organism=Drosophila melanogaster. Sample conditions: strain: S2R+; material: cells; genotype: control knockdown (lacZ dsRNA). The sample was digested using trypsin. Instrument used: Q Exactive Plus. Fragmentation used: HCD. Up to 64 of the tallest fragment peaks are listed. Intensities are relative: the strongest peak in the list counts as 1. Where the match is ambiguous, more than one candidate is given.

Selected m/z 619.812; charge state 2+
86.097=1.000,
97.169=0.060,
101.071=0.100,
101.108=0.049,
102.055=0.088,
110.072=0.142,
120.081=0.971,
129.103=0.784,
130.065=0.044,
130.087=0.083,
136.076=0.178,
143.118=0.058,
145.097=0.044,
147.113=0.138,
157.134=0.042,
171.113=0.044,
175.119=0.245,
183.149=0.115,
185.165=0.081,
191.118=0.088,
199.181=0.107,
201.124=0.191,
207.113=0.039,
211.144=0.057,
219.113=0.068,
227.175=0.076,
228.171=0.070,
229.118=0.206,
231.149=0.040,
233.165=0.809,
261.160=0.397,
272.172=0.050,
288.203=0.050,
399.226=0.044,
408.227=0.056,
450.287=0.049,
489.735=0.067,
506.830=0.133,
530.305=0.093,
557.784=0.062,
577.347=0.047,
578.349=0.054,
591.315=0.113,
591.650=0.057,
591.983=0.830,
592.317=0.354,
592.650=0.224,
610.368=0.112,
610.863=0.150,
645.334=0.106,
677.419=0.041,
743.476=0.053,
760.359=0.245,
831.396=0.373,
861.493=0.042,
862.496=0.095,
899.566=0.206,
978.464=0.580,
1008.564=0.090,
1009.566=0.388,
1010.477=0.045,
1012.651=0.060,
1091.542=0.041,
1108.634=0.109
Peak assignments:
175.119	y1
288.203	y2
530.305	y4
645.334	y5
760.359	y6
831.396	y7
978.464	y8
489.735	y8^2+
1091.542	y9
261.160	b2
408.227	b3
233.165	a2
191.118	FA-28 internal
219.113	FA internal
86.097	imm. L/I
101.071	imm. Q
120.081	imm. F
Putative peptide: FLFADDNQLR
Chance of being right: 0.99
Other contenders: none close
Calculated mass: 1237.6091 Da
Intensity explained: 46%
Bonds covered: 8 of 9
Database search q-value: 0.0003
Protein's organism: Drosophila melanogaster
Neutral mass: 1237.609 Da